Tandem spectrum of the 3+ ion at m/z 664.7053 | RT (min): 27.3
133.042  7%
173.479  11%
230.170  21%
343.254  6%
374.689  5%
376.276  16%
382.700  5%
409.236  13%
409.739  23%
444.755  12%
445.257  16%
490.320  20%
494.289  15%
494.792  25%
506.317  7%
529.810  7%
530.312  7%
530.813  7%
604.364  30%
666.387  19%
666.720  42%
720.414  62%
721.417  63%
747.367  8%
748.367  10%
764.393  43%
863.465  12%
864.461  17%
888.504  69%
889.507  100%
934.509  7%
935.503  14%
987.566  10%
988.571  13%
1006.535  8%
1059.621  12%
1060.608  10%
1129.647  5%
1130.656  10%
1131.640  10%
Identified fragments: 376.276 (y1+ +K[TMT6plex]) | 490.320 (y2+ +N) | 604.364 (y3+ +N) | 764.393 (y4+ +C[Carbamidomethyl]) | 382.700 (y4++) | 863.465 (y5+ +V) | 343.254 (b1+ +[TMT6plex]-L) | 506.317 (b2+ +Y) | 720.414 (b4+ +VD) | 888.504 (b6+ +PA) | 987.566 (b7+ +V) | 1129.647 (b9+ +AA) | 747.367 (y4-NH3+) | 133.042 (immonium C(cam)) | 230.170 (cleaved tag)
Proposed peptides:
* [TMT6plex]-LYVDPAVAAVC[Carbamidomethyl]NNK[TMT6plex] [0.99]
Mods: a TMT 6/10/11-plex tag on the N-terminus, carbamidomethylation on C11 and a TMT 6/10/11-plex tag on K14
Molecular formula: C83[13C]8H148N20[15N]2O25S
Calculated monoisotopic mass: 1991.0916 Da
Explained intensity: 40%
Bonds covered: 10 of 13
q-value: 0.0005
Organism: Chlamydomonas reinhardtii

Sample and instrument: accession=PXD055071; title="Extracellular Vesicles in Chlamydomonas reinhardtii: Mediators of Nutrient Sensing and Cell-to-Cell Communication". Taxon: Chlamydomonas reinhardtii. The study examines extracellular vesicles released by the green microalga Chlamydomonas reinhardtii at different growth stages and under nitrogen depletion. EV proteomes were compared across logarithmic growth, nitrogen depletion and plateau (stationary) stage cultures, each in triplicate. Protein digestion was performed with trypsin. Acquired on Orbitrap Fusion with HCD.